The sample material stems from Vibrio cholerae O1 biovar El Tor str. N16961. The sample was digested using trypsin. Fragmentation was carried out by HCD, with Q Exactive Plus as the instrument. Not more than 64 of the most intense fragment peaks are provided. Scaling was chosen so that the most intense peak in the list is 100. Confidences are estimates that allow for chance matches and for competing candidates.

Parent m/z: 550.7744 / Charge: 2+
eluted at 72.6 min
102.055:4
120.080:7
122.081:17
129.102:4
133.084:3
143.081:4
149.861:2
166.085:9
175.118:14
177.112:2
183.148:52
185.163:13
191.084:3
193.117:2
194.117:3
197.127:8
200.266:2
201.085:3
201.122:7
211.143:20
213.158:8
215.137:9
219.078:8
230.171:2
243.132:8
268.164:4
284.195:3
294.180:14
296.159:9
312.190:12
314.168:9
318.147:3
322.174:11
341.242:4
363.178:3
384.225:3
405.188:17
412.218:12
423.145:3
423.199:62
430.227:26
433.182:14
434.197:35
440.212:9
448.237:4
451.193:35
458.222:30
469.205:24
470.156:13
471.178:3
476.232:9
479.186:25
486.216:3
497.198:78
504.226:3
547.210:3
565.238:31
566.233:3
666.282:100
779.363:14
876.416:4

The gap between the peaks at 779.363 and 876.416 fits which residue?
Subtraction gives 97.053, which matches the residue mass of proline (P) (97.053).

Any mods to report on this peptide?
Yes: cyclisation to pyroglutamate on the N-terminus.

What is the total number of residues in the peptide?
Residue count: 10.

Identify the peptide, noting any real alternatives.
  (pyro)-QIPITMGSDR (0.99)

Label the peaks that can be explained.
y6 = 666.28, y4 = 434.20, y5 = 565.24, a3 = 294.18, y7 = 779.36, y1 = 175.12, int(PIT) = 312.19, b3 = 322.17, a2 = 197.13, y8 = 876.42

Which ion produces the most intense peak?
m/z 666.282 is labelled y6, which refers to the last 6 residues (TMGSDR), charge 1+.

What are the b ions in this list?
b3.

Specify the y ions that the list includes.
y1, y4, y5, y6, y7 and y8.

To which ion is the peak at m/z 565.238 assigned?
The identity of the m/z 565.238 peak is y5: the last 5 residues (MGSDR), charge 1+.